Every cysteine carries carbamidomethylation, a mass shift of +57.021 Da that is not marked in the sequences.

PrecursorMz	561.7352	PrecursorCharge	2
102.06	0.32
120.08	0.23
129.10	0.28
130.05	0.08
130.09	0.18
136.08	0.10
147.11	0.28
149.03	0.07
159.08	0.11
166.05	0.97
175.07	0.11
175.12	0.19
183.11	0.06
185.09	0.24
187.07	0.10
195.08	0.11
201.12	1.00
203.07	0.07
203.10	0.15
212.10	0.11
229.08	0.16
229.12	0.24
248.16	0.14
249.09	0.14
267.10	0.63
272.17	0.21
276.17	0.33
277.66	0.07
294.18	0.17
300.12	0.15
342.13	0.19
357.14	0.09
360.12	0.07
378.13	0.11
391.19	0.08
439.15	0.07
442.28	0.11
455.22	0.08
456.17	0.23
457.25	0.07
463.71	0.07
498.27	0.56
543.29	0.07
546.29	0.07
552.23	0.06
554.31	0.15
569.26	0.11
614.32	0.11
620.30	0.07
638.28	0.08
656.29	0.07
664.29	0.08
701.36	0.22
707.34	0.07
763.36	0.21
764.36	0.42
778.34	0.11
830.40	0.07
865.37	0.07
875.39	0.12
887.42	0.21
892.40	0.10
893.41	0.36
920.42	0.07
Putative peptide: NPEDLSAETM[Oxidation], very strong, 99%
Elemental formula: C44H71N11O21S; Precursor mass error: +1.0 ppm; Intensity explained: 30%; Bond coverage: 6 of 9; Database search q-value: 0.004; Observed mass: 1121.456 Da; Termini: one end was not made by the enzyme
Fragment annotation: 102.06: imm. E; 166.05: y1; 195.08: b2-NH3; 203.10: y2-CH4SO; 212.10: b2; 249.09: y2-H2O; 267.10: y2; 342.13: int. PED; 378.13: y3-H2O; 439.15: b4-NH3; 455.22: int. PEDL; 456.17: b4; 552.23: b5-NH3; 569.26: b5; 638.28: b6-H2O; 656.29: b6

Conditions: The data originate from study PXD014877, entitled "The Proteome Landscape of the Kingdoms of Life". Conditions of this sample: organism: Gallus gallus; fraction: high-pH fraction 7. Digestion enzyme: trypsin. The fragmentation method was HCD, and the measurements were made on Q Exactive.